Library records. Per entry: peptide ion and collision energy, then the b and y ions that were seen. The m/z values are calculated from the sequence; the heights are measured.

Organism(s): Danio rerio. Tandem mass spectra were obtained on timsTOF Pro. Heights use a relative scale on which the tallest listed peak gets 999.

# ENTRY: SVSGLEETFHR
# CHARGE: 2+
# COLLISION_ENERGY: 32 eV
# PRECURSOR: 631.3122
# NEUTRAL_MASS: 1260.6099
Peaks
274.140 = 271 = b3
312.178 = 999 = y2
331.161 = 76 = b4
444.245 = 93 = b5
459.246 = 372 = y3
560.294 = 279 = y4
573.288 = 161 = b6
689.337 = 237 = y5
702.330 = 254 = b7
818.379 = 694 = y6
931.463 = 288 = y7
988.485 = 237 = y8
1075.517 = 372 = y9
1087.505 = 203 = b10

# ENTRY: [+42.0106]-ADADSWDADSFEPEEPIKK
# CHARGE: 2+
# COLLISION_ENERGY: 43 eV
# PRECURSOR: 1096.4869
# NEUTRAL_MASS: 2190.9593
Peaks
415.146 = 661 = b4
485.345 = 999 = y4
502.178 = 843 = b5
614.387 = 337 = y5
688.257 = 441 = b6
803.284 = 285 = b7
840.483 = 597 = y7
874.321 = 337 = b8
969.525 = 169 = y8
1116.594 = 143 = y9
1203.626 = 143 = y10
1318.652 = 130 = y11
1504.717 = 130 = y13

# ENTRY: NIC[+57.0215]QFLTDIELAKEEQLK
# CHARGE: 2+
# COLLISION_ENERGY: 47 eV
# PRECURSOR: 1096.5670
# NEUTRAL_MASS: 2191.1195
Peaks
228.134 = 490 = b2
260.197 = 872 = y2
388.165 = 400 = b3
388.255 = 745 = y3
516.224 = 836 = b4
517.298 = 999 = y4
646.341 = 436 = y5
663.292 = 472 = b5
774.436 = 472 = y6
776.376 = 890 = b6
845.473 = 745 = y7
877.424 = 182 = b7
958.557 = 381 = y8
992.451 = 200 = b8
1087.599 = 400 = y9
1200.683 = 672 = y10
1315.710 = 381 = y11
1529.842 = 908 = y13

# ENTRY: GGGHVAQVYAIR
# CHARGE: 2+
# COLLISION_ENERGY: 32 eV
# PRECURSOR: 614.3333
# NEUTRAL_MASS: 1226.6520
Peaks
288.203 = 84 = y2
309.131 = 342 = b4
359.240 = 152 = y3
408.199 = 373 = b5
479.236 = 154 = b6
522.303 = 156 = y4
607.295 = 303 = b7
621.372 = 166 = y5
706.363 = 87 = b8
749.430 = 234 = y6
820.468 = 999 = y7
869.426 = 53 = b9
919.536 = 178 = y8
940.464 = 58 = b10
1056.595 = 48 = y9
1113.616 = 55 = y10

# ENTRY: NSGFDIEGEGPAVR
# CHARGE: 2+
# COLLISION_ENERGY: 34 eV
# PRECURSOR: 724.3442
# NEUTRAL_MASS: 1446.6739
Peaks
202.082 = 105 = b2
259.104 = 294 = b3
345.224 = 132 = y3
406.172 = 203 = b4
442.277 = 385 = y4
499.299 = 679 = y5
521.199 = 668 = b5
628.341 = 179 = y6
634.283 = 250 = b6
685.363 = 837 = y7
763.326 = 196 = b7
814.405 = 999 = y8
927.489 = 91 = y9
949.390 = 162 = b9
1006.411 = 37 = b10
1042.516 = 182 = y10
1189.585 = 368 = y11
1246.606 = 30 = y12
1273.570 = 61 = b13
1333.638 = 40 = y13

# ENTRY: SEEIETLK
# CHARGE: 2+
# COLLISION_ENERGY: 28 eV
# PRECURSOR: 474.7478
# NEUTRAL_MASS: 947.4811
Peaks
217.082 = 218 = b2
260.197 = 278 = y2
346.124 = 315 = b3
361.245 = 593 = y3
459.209 = 90 = b4
490.287 = 999 = y4
603.371 = 360 = y5
732.414 = 481 = y6
861.456 = 75 = y7

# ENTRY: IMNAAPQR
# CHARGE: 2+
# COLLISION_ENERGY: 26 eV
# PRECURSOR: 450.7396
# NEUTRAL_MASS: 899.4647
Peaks
245.132 = 88 = b2
359.175 = 230 = b3
400.230 = 990 = y3
471.267 = 619 = y4
542.305 = 318 = y5
656.347 = 707 = y6
726.360 = 256 = b7
787.388 = 999 = y7

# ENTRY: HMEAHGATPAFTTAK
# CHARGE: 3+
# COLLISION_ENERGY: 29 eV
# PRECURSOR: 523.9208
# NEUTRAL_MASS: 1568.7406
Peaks
218.150 = 77 = y2
269.107 = 187 = b2
284.160 = 37 = y5^2+
303.626 = 999 = b5^2+
319.198 = 199 = y3
332.137 = 877 = b6^2+
367.656 = 386 = b7^2+
368.205 = 207 = y7^2+
398.149 = 337 = b3
418.179 = 394 = b8^2+
420.245 = 138 = y4
466.706 = 183 = b9^2+
469.186 = 816 = b4
502.224 = 500 = b10^2+
551.288 = 435 = y11^2+
567.314 = 272 = y5
575.759 = 171 = b11^2+
586.807 = 211 = y12^2+
606.245 = 142 = b5
638.351 = 191 = y6
651.328 = 215 = y13^2+
663.267 = 41 = b6
676.806 = 49 = b13^2+
716.848 = 150 = y14^2+
734.304 = 179 = b7
735.404 = 313 = y7
835.352 = 207 = b8
836.451 = 154 = y8
907.488 = 37 = y9
964.510 = 240 = y10
1003.441 = 150 = b10
1150.510 = 171 = b11
1172.606 = 77 = y12